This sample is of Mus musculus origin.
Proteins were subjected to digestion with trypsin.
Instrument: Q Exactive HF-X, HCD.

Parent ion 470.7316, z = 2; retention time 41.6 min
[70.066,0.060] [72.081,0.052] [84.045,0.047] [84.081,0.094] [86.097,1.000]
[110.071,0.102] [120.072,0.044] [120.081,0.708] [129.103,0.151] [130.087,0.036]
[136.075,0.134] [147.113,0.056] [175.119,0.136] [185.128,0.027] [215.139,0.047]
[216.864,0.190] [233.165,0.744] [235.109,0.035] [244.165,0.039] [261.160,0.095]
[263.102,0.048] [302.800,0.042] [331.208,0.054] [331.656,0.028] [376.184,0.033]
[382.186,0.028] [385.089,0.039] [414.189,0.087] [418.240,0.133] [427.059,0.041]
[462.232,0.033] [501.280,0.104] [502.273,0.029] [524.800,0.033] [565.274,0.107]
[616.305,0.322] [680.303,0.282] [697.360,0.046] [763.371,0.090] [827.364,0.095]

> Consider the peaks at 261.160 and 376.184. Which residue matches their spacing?
The gap amounts to 115.024; the matching residue is aspartate (D) at residue mass 115.027.

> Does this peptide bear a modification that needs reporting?
Yes, report oxidation on M4.

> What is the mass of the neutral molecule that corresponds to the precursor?
M = (m/z − 1.00728) × 2 = 939.449 Da.

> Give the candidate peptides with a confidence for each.
LFDM[Oxidation]SGVR [confident]

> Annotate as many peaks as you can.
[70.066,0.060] [n/a] [72.081,0.052] [immonium V] [84.045,0.047] [n/a] [84.081,0.094] [n/a] [86.097,1.000] [immonium L/I]
[110.071,0.102] [n/a] [120.072,0.044] [n/a] [120.081,0.708] [immonium F] [129.103,0.151] [n/a] [130.087,0.036] [n/a]
[136.075,0.134] [n/a] [147.113,0.056] [n/a] [175.119,0.136] [y1] [185.128,0.027] [n/a] [215.139,0.047] [n/a]
[216.864,0.190] [n/a] [233.165,0.744] [a2] [235.109,0.035] [int FD-28] [244.165,0.039] [n/a] [261.160,0.095] [b2]
[263.102,0.048] [int FD] [302.800,0.042] [n/a] [331.208,0.054] [y3] [331.656,0.028] [n/a] [376.184,0.033] [b3]
[382.186,0.028] [n/a] [385.089,0.039] [n/a] [414.189,0.087] [y7^2] [418.240,0.133] [y4] [427.059,0.041] [n/a]
[462.232,0.033] [n/a] [501.280,0.104] [y5-64] [502.273,0.029] [n/a] [524.800,0.033] [n/a] [565.274,0.107] [y5]
[616.305,0.322] [y6-64] [680.303,0.282] [y6] [697.360,0.046] [n/a] [763.371,0.090] [y7-64] [827.364,0.095] [y7]

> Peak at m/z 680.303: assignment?
m/z 680.303, ion y6, the last 6 residues (DMSGVR), charge 1+.

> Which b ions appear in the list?
b2 and b3.